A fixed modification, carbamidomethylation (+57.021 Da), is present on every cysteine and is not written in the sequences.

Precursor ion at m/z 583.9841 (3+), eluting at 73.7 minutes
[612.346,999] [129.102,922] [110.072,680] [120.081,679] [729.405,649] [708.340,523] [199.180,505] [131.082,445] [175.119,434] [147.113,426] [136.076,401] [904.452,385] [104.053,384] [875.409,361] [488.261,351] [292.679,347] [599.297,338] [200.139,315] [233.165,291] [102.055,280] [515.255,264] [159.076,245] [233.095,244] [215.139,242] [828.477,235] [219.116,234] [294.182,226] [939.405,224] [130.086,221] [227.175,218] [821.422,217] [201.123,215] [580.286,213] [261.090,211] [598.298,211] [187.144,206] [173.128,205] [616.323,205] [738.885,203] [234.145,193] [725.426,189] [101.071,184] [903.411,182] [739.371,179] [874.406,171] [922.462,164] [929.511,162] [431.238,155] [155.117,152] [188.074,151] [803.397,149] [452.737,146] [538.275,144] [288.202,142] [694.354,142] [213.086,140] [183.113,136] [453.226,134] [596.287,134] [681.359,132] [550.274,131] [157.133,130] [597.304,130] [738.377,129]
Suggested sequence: SAGNHLQLTVLQGHFK (confidence 0.99)
Mods: none
Chemical formula: C78H124N24O22
Calculated monoisotopic mass: 1748.9322 Da
Precursor error: -1.0 ppm
Matched intensity: 45%
Backbone bonds with an ion: 11 of 15
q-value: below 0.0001
Observed mass: 1748.930 Da
Ion assignments:
- y1, 147.113
- y2, 294.182
- y3, 431.238
- y4, 488.261
- y5, 616.323
- y6, 729.405
- y7, 828.477
- y8, 929.511
- b2, 159.076
- b6, 580.286
- b7, 708.340
- b8, 821.422
- b9, 922.462
- y1-H2O, 129.102
- y1-NH3, 130.086
- y5-NH3, 599.297
- b9-H2O, 904.452
- b9-H2O²⁺, 452.737
- b9-NH3²⁺, 453.226
- a2, 131.082
- imm. Q, 101.071
- imm. H, 110.072
- imm. F, 120.081

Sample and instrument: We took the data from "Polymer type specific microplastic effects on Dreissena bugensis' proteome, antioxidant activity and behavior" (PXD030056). The origin of the sample is Dreissena rostriformis bugensis. Sample conditions: material: digestive gland. Digestion was done with trypsin. Instrument = Q Exactive HF-X.